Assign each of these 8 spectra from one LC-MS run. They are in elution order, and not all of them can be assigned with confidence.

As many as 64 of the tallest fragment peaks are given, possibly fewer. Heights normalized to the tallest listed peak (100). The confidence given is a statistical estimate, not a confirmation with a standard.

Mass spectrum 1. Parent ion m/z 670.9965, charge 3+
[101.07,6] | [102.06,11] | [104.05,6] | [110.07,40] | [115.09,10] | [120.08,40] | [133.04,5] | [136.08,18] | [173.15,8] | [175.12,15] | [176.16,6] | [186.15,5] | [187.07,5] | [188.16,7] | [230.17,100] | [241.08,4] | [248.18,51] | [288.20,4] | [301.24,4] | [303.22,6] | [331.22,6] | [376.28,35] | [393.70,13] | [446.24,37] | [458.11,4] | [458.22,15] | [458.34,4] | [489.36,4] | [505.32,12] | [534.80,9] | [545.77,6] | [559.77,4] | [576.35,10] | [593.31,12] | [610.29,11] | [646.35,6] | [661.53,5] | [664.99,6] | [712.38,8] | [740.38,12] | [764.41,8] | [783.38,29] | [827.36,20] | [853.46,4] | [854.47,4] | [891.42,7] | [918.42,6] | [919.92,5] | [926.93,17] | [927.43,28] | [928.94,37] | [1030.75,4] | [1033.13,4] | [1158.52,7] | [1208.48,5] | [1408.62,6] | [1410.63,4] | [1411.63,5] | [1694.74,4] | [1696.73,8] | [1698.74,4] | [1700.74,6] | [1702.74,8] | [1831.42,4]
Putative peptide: (+229.16)-TDFFIGGEEGMAEK(+229.16) and a sodium ion in place of a proton (+21.982 Da), position not fixed by the fragments (90%)
Annotated peaks:
[101.07,6] ? | [102.06,11] imm(E) | [104.05,6] imm(M) | [110.07,40] ? | [115.09,10] ? | [120.08,40] imm(F) | [133.04,5] ? | [136.08,18] ? | [173.15,8] ? | [175.12,15] ? | [176.16,6] ? | [186.15,5] ? | [187.07,5] ? | [188.16,7] ? | [230.17,100] cleaved tag | [241.08,4] ? | [248.18,51] ? | [288.20,4] ? | [301.24,4] ? | [303.22,6] a1 | [331.22,6] b1 | [376.28,35] y1 | [393.70,13] ? | [446.24,37] b2 | [458.11,4] ? | [458.22,15] y6(2+) | [458.34,4] ? | [489.36,4] ? | [505.32,12] y2 | [534.80,9] ? | [545.77,6] ? | [559.77,4] ? | [576.35,10] y3 | [593.31,12] b3 | [610.29,11] ? | [646.35,6] ? | [661.53,5] ? | [664.99,6] precursor-H2O(3+) | [712.38,8] a4 | [740.38,12] b4 | [764.41,8] y5 | [783.38,29] y12(2+) | [827.36,20] ? | [853.46,4] b5 | [854.47,4] b5 iso1 | [891.42,7] ? | [918.42,6] ? | [919.92,5] ? | [926.93,17] ? | [927.43,28] ? | [928.94,37] ? | [1030.75,4] ? | [1033.13,4] ? | [1158.52,7] y9 | [1208.48,5] ? | [1408.62,6] ? | [1410.63,4] ? | [1411.63,5] ? | [1694.74,4] ? | [1696.73,8] ? | [1698.74,4] ? | [1700.74,6] ? | [1702.74,8] ? | [1831.42,4] ?

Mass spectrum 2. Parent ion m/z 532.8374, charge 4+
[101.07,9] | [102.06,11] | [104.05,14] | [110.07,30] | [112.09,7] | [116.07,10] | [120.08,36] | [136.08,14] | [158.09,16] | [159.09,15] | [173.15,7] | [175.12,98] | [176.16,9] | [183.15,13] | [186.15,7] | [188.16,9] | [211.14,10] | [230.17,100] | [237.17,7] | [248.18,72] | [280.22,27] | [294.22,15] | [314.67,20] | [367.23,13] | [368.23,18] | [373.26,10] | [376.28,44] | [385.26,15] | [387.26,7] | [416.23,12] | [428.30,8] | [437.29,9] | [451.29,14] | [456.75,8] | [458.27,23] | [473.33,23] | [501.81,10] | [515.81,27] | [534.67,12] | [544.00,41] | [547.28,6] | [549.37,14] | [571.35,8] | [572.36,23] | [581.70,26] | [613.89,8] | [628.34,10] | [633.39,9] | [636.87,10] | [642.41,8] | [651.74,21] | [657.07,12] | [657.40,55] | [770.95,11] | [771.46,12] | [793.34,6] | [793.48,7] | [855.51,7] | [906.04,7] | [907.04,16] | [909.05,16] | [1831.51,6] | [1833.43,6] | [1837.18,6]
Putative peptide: (+229.16)-K(+229.16)WQELEK(+229.16)LPLR with an M+1 precursor (99%)
Annotated peaks:
[101.07,9] imm(Q) | [102.06,11] imm(E) | [104.05,14] ? | [110.07,30] ? | [112.09,7] imm(R-NH3) | [116.07,10] ? | [120.08,36] ? | [136.08,14] ? | [158.09,16] y1-NH3 | [159.09,15] imm(W) | [173.15,7] ? | [175.12,98] y1 | [176.16,9] ? | [183.15,13] ? | [186.15,7] ? | [188.16,9] ? | [211.14,10] ? | [230.17,100] cleaved tag | [237.17,7] ? | [248.18,72] ? | [280.22,27] ? | [294.22,15] b1(2+) | [314.67,20] ? | [367.23,13] ? | [368.23,18] y3-NH3 | [373.26,10] ? | [376.28,44] ? | [385.26,15] y3 | [387.26,7] b2(2+) | [416.23,12] ? | [428.30,8] y5(2+) | [437.29,9] ? | [451.29,14] b3(2+) | [456.75,8] ? | [458.27,23] ? | [473.33,23] ? | [501.81,10] ? | [515.81,27] b4(2+) | [534.67,12] ? | [544.00,41] b7(3+) | [547.28,6] ? | [549.37,14] y7(2+) | [571.35,8] ? | [572.36,23] ? | [581.70,26] b8(3+) | [613.89,8] y8(2+) | [628.34,10] ? | [633.39,9] ? | [636.87,10] b6(2+) | [642.41,8] ? | [651.74,21] b10(3+) | [657.07,12] ? | [657.40,55] ? | [770.95,11] y10(2+) | [771.46,12] y10(2+) iso1 | [793.34,6] ? | [793.48,7] ? | [855.51,7] ? | [906.04,7] ? | [907.04,16] ? | [909.05,16] ? | [1831.51,6] ? | [1833.43,6] ? | [1837.18,6] ?

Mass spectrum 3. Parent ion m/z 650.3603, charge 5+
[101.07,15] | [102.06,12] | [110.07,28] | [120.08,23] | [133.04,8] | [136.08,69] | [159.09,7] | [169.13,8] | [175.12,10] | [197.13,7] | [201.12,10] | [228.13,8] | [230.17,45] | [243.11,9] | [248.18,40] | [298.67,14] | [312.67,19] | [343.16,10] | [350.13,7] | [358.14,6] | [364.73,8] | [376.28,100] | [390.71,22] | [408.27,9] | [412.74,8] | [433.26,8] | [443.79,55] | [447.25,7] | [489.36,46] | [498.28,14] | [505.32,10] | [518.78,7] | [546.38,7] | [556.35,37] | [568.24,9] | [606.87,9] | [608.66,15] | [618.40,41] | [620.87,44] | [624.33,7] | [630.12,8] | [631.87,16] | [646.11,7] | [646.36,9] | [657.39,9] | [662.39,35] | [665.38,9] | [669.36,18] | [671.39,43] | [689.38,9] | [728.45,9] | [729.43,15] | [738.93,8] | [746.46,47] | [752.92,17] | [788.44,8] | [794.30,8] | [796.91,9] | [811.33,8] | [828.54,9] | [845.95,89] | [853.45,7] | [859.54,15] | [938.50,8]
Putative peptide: (+229.16)-VEK(+229.16)APQETYADIGGLDNQIQEIK(+229.16) with an M+1 precursor (75%) / (+229.16)-VEK(+229.16)APQETYADIGGLDN(+0.98)QIQEIK(+229.16) (15%)
Deamidation and a 13C precursor both add about 1 Da.
Annotated peaks, assuming the first:
[101.07,15] imm(Q) | [102.06,12] imm(E) | [110.07,28] ? | [120.08,23] ? | [133.04,8] ? | [136.08,69] imm(Y) | [159.09,7] ? | [169.13,8] ? | [175.12,10] ? | [197.13,7] ? | [201.12,10] ? | [228.13,8] IGG internal | [230.17,45] cleaved tag | [243.11,9] NQ internal | [248.18,40] ? | [298.67,14] ? | [312.67,19] ? | [343.16,10] LDN internal | [350.13,7] YAD internal | [358.14,6] DNQ internal | [364.73,8] y4-H2O(2+) | [376.28,100] y1 | [390.71,22] ? | [408.27,9] b3(2+) | [412.74,8] ? | [433.26,8] ? | [443.79,55] b4(2+) | [447.25,7] ? | [489.36,46] y2 | [498.28,14] ? | [505.32,10] ? | [518.78,7] ? | [546.38,7] ? | [556.35,37] b6(2+) | [568.24,9] ? | [606.87,9] ? | [608.66,15] ? | [618.40,41] y3 | [620.87,44] b7(2+) | [624.33,7] ? | [630.12,8] ? | [631.87,16] ? | [646.11,7] ? | [646.36,9] ? | [657.39,9] ? | [662.39,35] b8-H2O(2+) | [665.38,9] y9(2+) | [669.36,18] ? | [671.39,43] b8(2+) | [689.38,9] ? | [728.45,9] y4-H2O | [729.43,15] y4-NH3 | [738.93,8] ? | [746.46,47] y4 | [752.92,17] b9(2+) | [788.44,8] b10(2+) | [794.30,8] ? | [796.91,9] ? | [811.33,8] ? | [828.54,9] ? | [845.95,89] b11(2+) | [853.45,7] ? | [859.54,15] y5 | [938.50,8] ?

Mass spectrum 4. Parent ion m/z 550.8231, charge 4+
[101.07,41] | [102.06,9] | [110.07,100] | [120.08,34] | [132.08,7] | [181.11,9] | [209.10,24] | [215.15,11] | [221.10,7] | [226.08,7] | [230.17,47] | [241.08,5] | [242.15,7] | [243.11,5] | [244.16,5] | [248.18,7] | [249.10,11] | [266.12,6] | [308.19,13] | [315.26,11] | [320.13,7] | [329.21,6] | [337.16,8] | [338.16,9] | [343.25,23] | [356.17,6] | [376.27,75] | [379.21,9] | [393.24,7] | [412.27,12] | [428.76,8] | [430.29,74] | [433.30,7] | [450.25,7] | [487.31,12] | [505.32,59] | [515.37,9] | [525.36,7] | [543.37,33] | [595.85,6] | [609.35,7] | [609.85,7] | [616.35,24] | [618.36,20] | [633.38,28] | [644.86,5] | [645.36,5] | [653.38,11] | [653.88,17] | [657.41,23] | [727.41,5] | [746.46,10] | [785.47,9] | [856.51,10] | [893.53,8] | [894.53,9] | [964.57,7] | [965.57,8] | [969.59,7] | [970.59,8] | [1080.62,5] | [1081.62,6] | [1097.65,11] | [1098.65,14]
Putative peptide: (+229.16)-ISINQALQHAFIQEK(+229.16) with an M+2 precursor (98%)
Annotated peaks:
[101.07,41] imm(Q) | [102.06,9] imm(E) | [110.07,100] imm(H) | [120.08,34] imm(F) | [132.08,7] ? | [181.11,9] HA-CO internal | [209.10,24] HA internal | [215.15,11] ? | [221.10,7] ? | [226.08,7] ? | [230.17,47] cleaved tag | [241.08,5] ? | [242.15,7] LQ internal | [243.11,5] NQ internal | [244.16,5] y2-H2O(2+) | [248.18,7] ? | [249.10,11] ? | [266.12,6] QH internal | [308.19,13] y3-H2O(2+) | [315.26,11] a1 | [320.13,7] ? | [329.21,6] ? | [337.16,8] QHA internal | [338.16,9] ? | [343.25,23] b1 | [356.17,6] HAF internal | [376.27,75] y1 | [379.21,9] LQH internal | [393.24,7] ? | [412.27,12] b2-H2O | [428.76,8] ? | [430.29,74] b2 | [433.30,7] ? | [450.25,7] ALQH internal | [487.31,12] y2-H2O | [505.32,59] y2 | [515.37,9] a3 | [525.36,7] b3-H2O | [543.37,33] b3 | [595.85,6] ? | [609.35,7] b9-NH3(2+) | [609.85,7] b9-NH3(2+) iso1 | [616.35,24] y3-NH3 | [618.36,20] ? | [633.38,28] y3 | [644.86,5] b10-NH3(2+) | [645.36,5] b10-NH3(2+) iso1 | [653.38,11] b10(2+) | [653.88,17] b10(2+) iso1 | [657.41,23] b4 | [727.41,5] ? | [746.46,10] y4 | [785.47,9] b5 | [856.51,10] b6 | [893.53,8] y5 | [894.53,9] y5 iso1 | [964.57,7] y6 | [965.57,8] y6 iso1 | [969.59,7] b7 | [970.59,8] b7 iso1 | [1080.62,5] b8-NH3 | [1081.62,6] b8-NH3 iso1 | [1097.65,11] b8 | [1098.65,14] b8 iso1

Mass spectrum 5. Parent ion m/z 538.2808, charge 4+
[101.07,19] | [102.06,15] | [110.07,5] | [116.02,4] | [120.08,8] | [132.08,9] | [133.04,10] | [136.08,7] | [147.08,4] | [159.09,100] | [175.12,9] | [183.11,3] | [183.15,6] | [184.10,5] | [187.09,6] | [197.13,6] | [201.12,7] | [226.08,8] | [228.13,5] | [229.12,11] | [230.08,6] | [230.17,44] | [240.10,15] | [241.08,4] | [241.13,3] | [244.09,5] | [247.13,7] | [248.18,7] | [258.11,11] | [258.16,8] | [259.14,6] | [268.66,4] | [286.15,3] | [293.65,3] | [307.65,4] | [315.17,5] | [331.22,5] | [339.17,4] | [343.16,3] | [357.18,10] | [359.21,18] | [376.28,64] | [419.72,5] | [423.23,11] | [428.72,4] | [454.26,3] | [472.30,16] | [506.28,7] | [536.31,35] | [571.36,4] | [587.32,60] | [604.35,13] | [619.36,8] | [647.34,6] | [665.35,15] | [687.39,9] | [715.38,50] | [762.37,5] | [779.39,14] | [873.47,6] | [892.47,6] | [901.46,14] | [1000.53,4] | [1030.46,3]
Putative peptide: (+229.16)-ELDQWVEQLNEC(+57.02)K(+229.16) with an M+1 precursor (99%)
Annotated peaks:
[101.07,19] imm(Q) | [102.06,15] imm(E) | [110.07,5] ? | [116.02,4] ? | [120.08,8] ? | [132.08,9] ? | [133.04,10] imm(C(cam)) | [136.08,7] ? | [147.08,4] ? | [159.09,100] imm(W) | [175.12,9] ? | [183.11,3] ? | [183.15,6] ? | [184.10,5] ? | [187.09,6] ? | [197.13,6] ? | [201.12,7] LD-CO internal | [226.08,8] ? | [228.13,5] LN internal | [229.12,11] LD internal | [230.08,6] ? | [230.17,44] cleaved tag | [240.10,15] EQ-H2O internal | [241.08,4] ? | [241.13,3] ? | [244.09,5] DQ internal | [247.13,7] ? | [248.18,7] ? | [258.11,11] EQ internal | [258.16,8] WV-CO internal | [259.14,6] ? | [268.66,4] y2(2+) | [286.15,3] WV internal | [293.65,3] ? | [307.65,4] ? | [315.17,5] ? | [331.22,5] a1 | [339.17,4] ? | [343.16,3] ? | [357.18,10] LDQ internal | [359.21,18] b1 | [376.28,64] y1 | [419.72,5] ? | [423.23,11] ? | [428.72,4] ? | [454.26,3] ? | [472.30,16] b2 | [506.28,7] ? | [536.31,35] y2 | [571.36,4] ? | [587.32,60] b3 | [604.35,13] ? | [619.36,8] ? | [647.34,6] y3-H2O | [665.35,15] y3 | [687.39,9] a4 | [715.38,50] b4 | [762.37,5] y4-NH3 | [779.39,14] y4 | [873.47,6] a5 | [892.47,6] y5 | [901.46,14] b5 | [1000.53,4] b6 | [1030.46,3] ?

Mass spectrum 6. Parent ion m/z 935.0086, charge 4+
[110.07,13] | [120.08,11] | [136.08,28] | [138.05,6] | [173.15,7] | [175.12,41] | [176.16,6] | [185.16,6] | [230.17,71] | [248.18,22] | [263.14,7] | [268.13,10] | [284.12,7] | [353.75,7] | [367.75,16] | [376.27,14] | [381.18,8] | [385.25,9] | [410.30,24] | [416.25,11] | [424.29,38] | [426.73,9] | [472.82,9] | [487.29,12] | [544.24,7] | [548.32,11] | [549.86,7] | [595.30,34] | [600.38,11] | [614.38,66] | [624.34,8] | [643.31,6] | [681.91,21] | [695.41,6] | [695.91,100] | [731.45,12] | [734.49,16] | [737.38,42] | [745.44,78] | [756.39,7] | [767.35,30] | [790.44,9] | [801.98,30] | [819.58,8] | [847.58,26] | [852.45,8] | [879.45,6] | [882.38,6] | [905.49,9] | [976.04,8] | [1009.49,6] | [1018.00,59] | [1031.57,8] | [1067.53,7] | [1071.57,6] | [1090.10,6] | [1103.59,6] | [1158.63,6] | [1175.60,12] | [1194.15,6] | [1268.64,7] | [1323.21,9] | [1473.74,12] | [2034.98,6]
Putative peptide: (+229.16)-FK(+229.16)LPPGEYVLVPSTFEPHK(+229.16)DGDFC(+57.02)IR with an M+1 precursor (99%)
Annotated peaks:
[110.07,13] imm(H) | [120.08,11] imm(F) | [136.08,28] imm(Y) | [138.05,6] ? | [173.15,7] ? | [175.12,41] y1 | [176.16,6] ? | [185.16,6] ? | [230.17,71] cleaved tag | [248.18,22] ? | [263.14,7] YV internal | [268.13,10] ? | [284.12,7] PGE internal | [353.75,7] ? | [367.75,16] b2(2+) | [376.27,14] ? | [381.18,8] PPGE internal | [385.25,9] ? | [410.30,24] ? | [416.25,11] ? | [424.29,38] b3(2+) | [426.73,9] ? | [472.82,9] b4(2+) | [487.29,12] ? | [544.24,7] PPGEY internal | [548.32,11] ? | [549.86,7] b6(2+) | [595.30,34] y4 | [600.38,11] ? | [614.38,66] b7(2+) | [624.34,8] ? | [643.31,6] PPGEYV internal | [681.91,21] ? | [695.41,6] ? | [695.91,100] b8(2+) | [731.45,12] ? | [734.49,16] b2 | [737.38,42] y10(2+) | [745.44,78] b9(2+) | [756.39,7] ? | [767.35,30] y6 | [790.44,9] ? | [801.98,30] b10(2+) | [819.58,8] a3 | [847.58,26] b3 | [852.45,8] ? | [879.45,6] PHK(+229.16)DGD internal | [882.38,6] y7 | [905.49,9] ? | [976.04,8] ? | [1009.49,6] y15-NH3(2+) | [1018.00,59] y15(2+) | [1031.57,8] ? | [1067.53,7] y16(2+) | [1071.57,6] ? | [1090.10,6] ? | [1103.59,6] ? | [1158.63,6] ? | [1175.60,12] ? | [1194.15,6] ? | [1268.64,7] ? | [1323.21,9] ? | [1473.74,12] y10 | [2034.98,6] y15

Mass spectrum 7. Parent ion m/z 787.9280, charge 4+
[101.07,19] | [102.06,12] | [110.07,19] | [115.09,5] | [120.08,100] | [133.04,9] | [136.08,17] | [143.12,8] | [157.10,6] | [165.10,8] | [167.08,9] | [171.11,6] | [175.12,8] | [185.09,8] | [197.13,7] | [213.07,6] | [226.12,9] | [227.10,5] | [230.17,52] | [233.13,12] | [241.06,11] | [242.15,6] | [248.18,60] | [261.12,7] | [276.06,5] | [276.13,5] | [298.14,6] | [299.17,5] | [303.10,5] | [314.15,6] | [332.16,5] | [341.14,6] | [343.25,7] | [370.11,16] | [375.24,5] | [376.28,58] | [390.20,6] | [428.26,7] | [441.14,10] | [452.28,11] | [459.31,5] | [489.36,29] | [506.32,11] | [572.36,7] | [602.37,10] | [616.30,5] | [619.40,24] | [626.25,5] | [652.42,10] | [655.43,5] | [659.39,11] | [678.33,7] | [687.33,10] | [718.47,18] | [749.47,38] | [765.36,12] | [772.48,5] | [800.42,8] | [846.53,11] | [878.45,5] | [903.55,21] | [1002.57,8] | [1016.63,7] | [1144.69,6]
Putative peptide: (+229.16)-IYIVQGLQLQPQDNNGLC(+57.02)DPYIK(+229.16) with an M+1 precursor (85%) / (+229.16)-IYIVQGLQLQPQDNN(+0.98)GLC(+57.02)DPYIK(+229.16) (10%)
Deamidation and a 13C precursor both add about 1 Da.
Annotated peaks, assuming the first:
[101.07,19] imm(Q) | [102.06,12] ? | [110.07,19] ? | [115.09,5] ? | [120.08,100] ? | [133.04,9] imm(C(cam)) | [136.08,17] imm(Y) | [143.12,8] ? | [157.10,6] ? | [165.10,8] ? | [167.08,9] ? | [171.11,6] ? | [175.12,8] ? | [185.09,8] ? | [197.13,7] ? | [213.07,6] ? | [226.12,9] ? | [227.10,5] ? | [230.17,52] cleaved tag | [233.13,12] ? | [241.06,11] ? | [242.15,6] ? | [248.18,60] ? | [261.12,7] ? | [276.06,5] ? | [276.13,5] ? | [298.14,6] ? | [299.17,5] QGL internal | [303.10,5] ? | [314.15,6] ? | [332.16,5] ? | [341.14,6] PQD internal | [343.25,7] b1 | [370.11,16] ? | [375.24,5] y4(2+) | [376.28,58] y1 | [390.20,6] ? | [428.26,7] ? | [441.14,10] ? | [452.28,11] ? | [459.31,5] ? | [489.36,29] y2 | [506.32,11] b2 | [572.36,7] ? | [602.37,10] ? | [616.30,5] ? | [619.40,24] b3 | [626.25,5] PQDNNG internal | [652.42,10] y3 | [655.43,5] ? | [659.39,11] ? | [678.33,7] ? | [687.33,10] ? | [718.47,18] b4 | [749.47,38] y4 | [765.36,12] ? | [772.48,5] ? | [800.42,8] ? | [846.53,11] b5 | [878.45,5] ? | [903.55,21] b6 | [1002.57,8] ? | [1016.63,7] b7 | [1144.69,6] b8

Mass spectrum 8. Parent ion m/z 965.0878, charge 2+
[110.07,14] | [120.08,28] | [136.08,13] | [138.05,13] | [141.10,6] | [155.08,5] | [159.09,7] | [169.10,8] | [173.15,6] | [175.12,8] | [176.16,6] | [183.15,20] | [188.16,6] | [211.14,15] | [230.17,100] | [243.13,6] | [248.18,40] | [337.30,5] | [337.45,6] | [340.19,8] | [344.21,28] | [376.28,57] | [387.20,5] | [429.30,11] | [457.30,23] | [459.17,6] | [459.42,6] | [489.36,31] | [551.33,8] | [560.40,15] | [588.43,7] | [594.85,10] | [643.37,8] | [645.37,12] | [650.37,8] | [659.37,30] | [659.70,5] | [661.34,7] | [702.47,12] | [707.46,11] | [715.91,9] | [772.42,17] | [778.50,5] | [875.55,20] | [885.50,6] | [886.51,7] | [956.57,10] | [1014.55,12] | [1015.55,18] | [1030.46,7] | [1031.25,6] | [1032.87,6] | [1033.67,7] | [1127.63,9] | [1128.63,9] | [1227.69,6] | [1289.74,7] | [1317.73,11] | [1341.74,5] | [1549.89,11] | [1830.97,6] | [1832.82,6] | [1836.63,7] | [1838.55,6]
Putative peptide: (+229.16)-NLWELELVNVLK(+229.16) with an M+1 precursor (99%)
Annotated peaks:
[110.07,14] ? | [120.08,28] ? | [136.08,13] ? | [138.05,13] ? | [141.10,6] ? | [155.08,5] ? | [159.09,7] imm(W) | [169.10,8] ? | [173.15,6] ? | [175.12,8] ? | [176.16,6] ? | [183.15,20] ? | [188.16,6] ? | [211.14,15] ? | [230.17,100] cleaved tag | [243.13,6] ? | [248.18,40] ? | [337.30,5] ? | [337.45,6] ? | [340.19,8] ? | [344.21,28] b1 | [376.28,57] y1 | [387.20,5] ? | [429.30,11] a2 | [457.30,23] b2 | [459.17,6] ? | [459.42,6] ? | [489.36,31] y2 | [551.33,8] ? | [560.40,15] ? | [588.43,7] y3 | [594.85,10] ? | [643.37,8] b3 | [645.37,12] ? | [650.37,8] ? | [659.37,30] ? | [659.70,5] ? | [661.34,7] ? | [702.47,12] y4 | [707.46,11] ? | [715.91,9] ? | [772.42,17] b4 | [778.50,5] ? | [875.55,20] ? | [885.50,6] b5 | [886.51,7] b5 iso1 | [956.57,10] ? | [1014.55,12] b6 | [1015.55,18] b6 iso1 | [1030.46,7] ? | [1031.25,6] ? | [1032.87,6] ? | [1033.67,7] ? | [1127.63,9] b7 | [1128.63,9] b7 iso1 | [1227.69,6] ? | [1289.74,7] ? | [1317.73,11] ? | [1341.74,5] ? | [1549.89,11] ? | [1830.97,6] ? | [1832.82,6] ? | [1836.63,7] ? | [1838.55,6] ?

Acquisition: The sample derives from Mus musculus. Sample details: material: primary lung fibroblasts; tmt channels: control, hypoosmotic, hyperosmotic, low temperature, high temperature (duplicates) mixed in one run. Proteolysis was carried out with trypsin. Spectra from Q Exactive, fragmentation method HCD.